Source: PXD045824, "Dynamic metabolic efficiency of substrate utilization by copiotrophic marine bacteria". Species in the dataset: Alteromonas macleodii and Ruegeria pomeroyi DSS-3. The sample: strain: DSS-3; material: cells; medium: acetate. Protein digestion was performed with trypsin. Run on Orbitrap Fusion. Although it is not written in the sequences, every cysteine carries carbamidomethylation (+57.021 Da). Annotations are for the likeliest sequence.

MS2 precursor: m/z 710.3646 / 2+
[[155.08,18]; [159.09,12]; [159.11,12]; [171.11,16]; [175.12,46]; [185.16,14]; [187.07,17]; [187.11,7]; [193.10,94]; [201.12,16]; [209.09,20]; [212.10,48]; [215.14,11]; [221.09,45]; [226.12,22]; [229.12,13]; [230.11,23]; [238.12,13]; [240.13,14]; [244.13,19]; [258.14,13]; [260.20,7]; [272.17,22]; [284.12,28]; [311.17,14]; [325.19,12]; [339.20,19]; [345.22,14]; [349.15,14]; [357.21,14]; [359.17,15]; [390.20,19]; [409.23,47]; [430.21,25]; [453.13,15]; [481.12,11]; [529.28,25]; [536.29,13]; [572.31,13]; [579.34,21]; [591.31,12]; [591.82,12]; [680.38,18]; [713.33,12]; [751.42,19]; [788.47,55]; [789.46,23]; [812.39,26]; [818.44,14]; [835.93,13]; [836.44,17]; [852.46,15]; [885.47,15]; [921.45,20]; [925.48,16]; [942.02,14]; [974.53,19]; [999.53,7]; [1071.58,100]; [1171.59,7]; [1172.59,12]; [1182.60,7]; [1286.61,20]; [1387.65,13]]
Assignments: y10 = 1071.58, a2 = 193.10, y7 = 788.47, b2 = 221.09, internal PGE = 284.12, internal PNFAV = 529.28, internal PNFA = 430.21, y9 = 974.53, internal PNF = 359.17, b3 = 349.15, y10(2+) = 536.29, y11-H2O(2+)+i = 591.82, y11-H2O(2+) = 591.31, y2 = 260.20, y11-NH3 = 1182.60
First choice: GYQPGEPNFAVIK, good
Elemental formula: C66H98N16O19; Precursor mass error: -3.4 ppm; Backbone bonds with an ion: 5 of 12; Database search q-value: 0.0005; Protein: Transglycosylase SLT domain-containing protein (SPO2296, Q5LR36); Position in protein: 247-259; Measured neutral mass: 1418.715 Da